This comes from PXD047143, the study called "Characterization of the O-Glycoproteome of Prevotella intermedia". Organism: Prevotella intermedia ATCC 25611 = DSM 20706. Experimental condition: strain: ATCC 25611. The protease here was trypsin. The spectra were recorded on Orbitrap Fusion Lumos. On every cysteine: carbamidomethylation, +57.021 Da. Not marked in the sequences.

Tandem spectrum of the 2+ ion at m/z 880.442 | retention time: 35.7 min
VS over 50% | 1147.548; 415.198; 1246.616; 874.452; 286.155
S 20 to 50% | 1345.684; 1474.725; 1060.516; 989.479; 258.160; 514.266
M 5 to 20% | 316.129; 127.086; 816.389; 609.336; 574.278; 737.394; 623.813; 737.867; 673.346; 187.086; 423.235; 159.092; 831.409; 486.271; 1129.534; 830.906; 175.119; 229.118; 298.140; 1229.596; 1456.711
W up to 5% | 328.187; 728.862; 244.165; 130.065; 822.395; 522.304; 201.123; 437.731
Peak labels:
mz,ion
159.092,imm(W)
175.119,y1
201.123,internal VT
229.118,internal EV
258.160,a2
286.155,b2
316.129,internal WE
328.187,internal EVV
415.198,b3
423.235,y3
437.731,y7 2+
486.271,a4
514.266,b4
522.304,y4
574.278,y10 2+
609.336,y5
623.813,y11 2+
673.346,y12 2+
728.862,y13-H2O 2+
737.394,y6
737.867,y13 2+
822.395,y14-NH3 2+
830.906,y14 2+
831.409,y14 2+ isotope
874.452,y7
989.479,y8
1060.516,y9
1129.534,y10-H2O
1147.548,y10
1229.596,y11-NH3
1246.616,y11
1345.684,y12
1456.711,y13-H2O
1474.725,y13
Best candidate: VWEVVSADHQSVTFR (0.99)
Formula: C79H118N22O24; Monoisotopic mass: 1758.8689 Da; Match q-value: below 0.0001; Residues the ladder does not order: T13-F14